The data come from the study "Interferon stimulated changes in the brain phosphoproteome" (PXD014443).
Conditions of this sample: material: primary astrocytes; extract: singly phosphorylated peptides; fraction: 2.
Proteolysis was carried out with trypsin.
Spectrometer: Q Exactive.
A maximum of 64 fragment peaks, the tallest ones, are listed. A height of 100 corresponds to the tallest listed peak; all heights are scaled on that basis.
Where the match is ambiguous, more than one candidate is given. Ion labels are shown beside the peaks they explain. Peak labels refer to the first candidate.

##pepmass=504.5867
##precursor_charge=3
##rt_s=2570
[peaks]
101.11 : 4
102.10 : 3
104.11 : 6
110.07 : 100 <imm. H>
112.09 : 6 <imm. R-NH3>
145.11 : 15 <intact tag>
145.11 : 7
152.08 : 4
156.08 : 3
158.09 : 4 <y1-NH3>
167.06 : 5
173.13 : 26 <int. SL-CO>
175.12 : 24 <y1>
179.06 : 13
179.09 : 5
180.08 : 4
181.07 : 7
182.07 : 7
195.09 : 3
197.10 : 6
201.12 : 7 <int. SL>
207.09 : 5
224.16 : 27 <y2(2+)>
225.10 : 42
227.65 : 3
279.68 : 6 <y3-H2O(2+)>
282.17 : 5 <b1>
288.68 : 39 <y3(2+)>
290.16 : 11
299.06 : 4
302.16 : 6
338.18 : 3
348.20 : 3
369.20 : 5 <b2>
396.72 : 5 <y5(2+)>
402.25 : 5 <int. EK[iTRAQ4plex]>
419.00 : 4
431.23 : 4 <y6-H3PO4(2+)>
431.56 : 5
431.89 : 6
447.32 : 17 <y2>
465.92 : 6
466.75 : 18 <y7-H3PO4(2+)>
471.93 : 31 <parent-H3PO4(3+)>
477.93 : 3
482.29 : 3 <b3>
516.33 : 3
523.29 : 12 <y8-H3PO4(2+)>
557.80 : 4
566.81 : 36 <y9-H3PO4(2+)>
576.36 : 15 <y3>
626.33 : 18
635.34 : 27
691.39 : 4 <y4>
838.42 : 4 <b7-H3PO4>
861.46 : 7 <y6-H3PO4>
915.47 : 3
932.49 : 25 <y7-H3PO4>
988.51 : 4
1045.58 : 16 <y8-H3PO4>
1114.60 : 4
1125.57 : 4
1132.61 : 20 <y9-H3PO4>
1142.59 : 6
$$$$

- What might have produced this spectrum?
  [iTRAQ4plex]-HSLAS[Phospho]TDEK[iTRAQ4plex]R
Probability: 95%
Other candidates: nothing close

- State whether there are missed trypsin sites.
  1, on the C-terminal side of K9.

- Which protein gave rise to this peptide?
  Prolow-density lipoprotein receptor-related protein 1 (Lrp1, Q91ZX7), residues 4520 to 4529.

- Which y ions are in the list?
  y1, y2, y3, y4 and y5.